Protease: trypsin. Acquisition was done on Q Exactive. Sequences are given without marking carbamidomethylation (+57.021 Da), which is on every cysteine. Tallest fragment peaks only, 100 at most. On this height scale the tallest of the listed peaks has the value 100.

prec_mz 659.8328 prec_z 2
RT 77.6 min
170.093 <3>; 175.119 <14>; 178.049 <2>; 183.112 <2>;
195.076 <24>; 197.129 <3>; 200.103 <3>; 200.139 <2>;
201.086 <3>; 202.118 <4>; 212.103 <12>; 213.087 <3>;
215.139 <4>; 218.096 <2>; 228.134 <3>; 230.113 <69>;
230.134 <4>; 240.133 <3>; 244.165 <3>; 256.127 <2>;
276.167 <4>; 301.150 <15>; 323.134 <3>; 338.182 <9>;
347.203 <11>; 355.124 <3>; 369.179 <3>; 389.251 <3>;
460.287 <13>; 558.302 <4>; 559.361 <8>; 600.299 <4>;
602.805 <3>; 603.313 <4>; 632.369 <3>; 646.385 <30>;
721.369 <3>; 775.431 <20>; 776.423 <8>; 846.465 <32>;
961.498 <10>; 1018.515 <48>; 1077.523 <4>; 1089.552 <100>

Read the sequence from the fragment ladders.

A precursor at m/z 659.8328 with charge 2+ means a neutral mass of 1317.651 Da.

y ladder from the C-terminus, baseline water + proton = 19.018:
y1 175.119: +156.101 = R
y2 276.167: +101.048 = T
y3 347.203: +71.036 = A
y4 460.287: +113.084 = L/I
y5 559.361: +99.074 = V
y6 646.385: +87.024 = S
y7 775.431: +129.046 = E
y8 846.465: +71.034 = A
y9 961.498: +115.033 = D
y10 1018.515: +57.017 = G
y11 1089.552: +71.037 = A
The last y ion falls 229.11 short of MH+, which corresponds to possibly Q + T

b ladder, starting at 1.007 for a proton, read from the N-terminus:
b2 230.113: +229.106 = possibly Q + T
b3 301.150: +71.037 = A

Sequence with mass gaps: <229.106>AGDAESVLATR. Each L may be isoleucine.

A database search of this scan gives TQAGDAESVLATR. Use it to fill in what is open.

The gap of 229.106 is TQ, calculated 229.106.
Peptide mass: 1317.652 Da (calculated).

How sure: confident, 99%
Interpreted peaks: 175.119 -> y1, 276.167 -> y2, 347.203 -> y3, 460.287 -> y4, 559.361 -> y5, 646.385 -> y6, 775.431 -> y7, 846.465 -> y8, 961.498 -> y9, 1018.515 -> y10, 1089.552 -> y11, 230.113 -> b2, 301.150 -> b3, 600.299 -> y12-H2O++, 212.103 -> b2-H2O, 213.087 -> b2-NH3, 202.118 -> a2, 200.103 -> internal-QA, 201.086 -> internal-AE